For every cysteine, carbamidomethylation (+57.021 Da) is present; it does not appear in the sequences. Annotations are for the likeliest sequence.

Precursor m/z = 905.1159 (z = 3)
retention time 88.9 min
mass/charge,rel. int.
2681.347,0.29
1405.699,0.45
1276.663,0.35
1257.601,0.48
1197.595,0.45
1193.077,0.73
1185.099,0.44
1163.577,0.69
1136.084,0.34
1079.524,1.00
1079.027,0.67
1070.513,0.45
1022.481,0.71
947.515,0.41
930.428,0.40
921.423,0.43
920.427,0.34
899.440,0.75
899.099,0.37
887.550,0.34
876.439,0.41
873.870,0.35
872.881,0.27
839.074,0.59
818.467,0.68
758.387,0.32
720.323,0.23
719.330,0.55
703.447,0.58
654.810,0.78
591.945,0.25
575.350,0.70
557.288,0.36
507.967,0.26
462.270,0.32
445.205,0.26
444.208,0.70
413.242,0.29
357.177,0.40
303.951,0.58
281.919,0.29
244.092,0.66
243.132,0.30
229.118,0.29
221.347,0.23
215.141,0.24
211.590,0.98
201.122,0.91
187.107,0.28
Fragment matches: 462.270 y4, 575.350 y5 +L, 703.447 y6 +K, 818.467 y7 +D, 947.515 y8 +E, 1163.577 y10 +SE, 1276.663 y11 +L, 1405.699 y12 +E, 873.870 y15++ +GMD(k), 930.428 y16++ +L, 1022.481 y18++ +AI, 1079.027 y19++ +I, 1193.077 y21++ +DI, 201.122 b2 +SL, 444.208 b4 +QD, 557.288 b5 +I, 921.423 y16-H2O++, 1070.513 y19-NH3++, 899.099 precursor-H2O+++, 899.440 precursor-NH3+++, 187.107 int. VS, 229.118 int. DI, 243.132 int. EL, 244.092 int. QD, 357.177 int. LQD, 1079.524 y19++ isotope
Peptide: SLQDIIAILGMDELSEEDKLTVSR, carrying a potassium ion in place of a proton (+37.956 Da) at an undetermined site
Conf.: high
Alternative assignments: n/a
Protein match: ATP synthase F(1) complex catalytic subunit beta, mitochondrial (Atp5f1b, P56480)
Location: 433-456

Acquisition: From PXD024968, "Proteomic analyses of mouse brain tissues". Derived from Mus musculus. Enzyme: trypsin. How were the spectra acquired? On Q Exactive HF, using HCD.